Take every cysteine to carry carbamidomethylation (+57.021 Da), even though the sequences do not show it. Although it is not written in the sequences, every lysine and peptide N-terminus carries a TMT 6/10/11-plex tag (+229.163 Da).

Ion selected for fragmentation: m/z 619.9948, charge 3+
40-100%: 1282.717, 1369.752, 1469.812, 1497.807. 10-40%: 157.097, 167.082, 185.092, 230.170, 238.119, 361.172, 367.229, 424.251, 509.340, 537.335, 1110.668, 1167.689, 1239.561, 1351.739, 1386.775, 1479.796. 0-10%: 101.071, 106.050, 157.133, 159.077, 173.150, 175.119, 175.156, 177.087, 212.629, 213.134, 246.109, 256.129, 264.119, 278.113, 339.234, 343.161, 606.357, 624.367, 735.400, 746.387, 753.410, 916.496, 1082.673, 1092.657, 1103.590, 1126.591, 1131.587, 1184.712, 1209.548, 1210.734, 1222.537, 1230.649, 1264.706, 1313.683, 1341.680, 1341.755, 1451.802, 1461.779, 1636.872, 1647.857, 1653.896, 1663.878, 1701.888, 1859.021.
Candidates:
- HGLSEKGDSQPSAS - secure, 99%
PTMs: only the fixed ones; Molecular formula: C72[13C]8H130N20[15N]2O28; Theoretical neutral mass: 1856.9634 Da; Precursor error: -0.4 ppm; Share of listed intensity explained: 82%; Backbone bonds with an ion: 13 of 13; Species: Homo sapiens; Measured neutral mass: 1856.963 Da; Order taken from the database: none
Fragment assignments: 101.07: imm Q, 106.05: y1, 157.10: int PS-28, 159.08: y2-18, 167.08: int PS-18, 177.09: y2, 185.09: int PS, 212.63: b2^2+, 230.17: cleaved tag, 238.12: int PSA-18, 246.11: y3-18, 256.13: int PSA, 264.12: y3, 339.23: a1, 343.16: y4-18, 361.17: y4, 367.23: b1, 424.25: b2, 509.34: a3, 537.34: b3, 606.36: b4-18, 624.37: b4, 735.40: b5-18, 753.41: b5, 1082.67: a6, 1092.66: b6-18, 1110.67: b6, 1167.69: b7, 1264.71: b8-18, 1282.72: b8, 1341.76: a9, 1351.74: b9-18, 1369.75: b9, 1469.81: a10, 1479.80: b10-18, 1497.81: b10, 1663.88: b12-18

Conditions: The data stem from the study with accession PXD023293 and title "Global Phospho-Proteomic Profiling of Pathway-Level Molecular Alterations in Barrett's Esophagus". Organism: Homo sapiens. Sample conditions: material: esophageal biopsy; multiplexed: Barrett's esophagus, paired adjacent normal and non-Barrett's control biopsies. The enzyme used for digestion was trypsin. Recorded on Q Exactive HF-X. Fragments with a clear isotope pattern were recalculated as singly charged ions.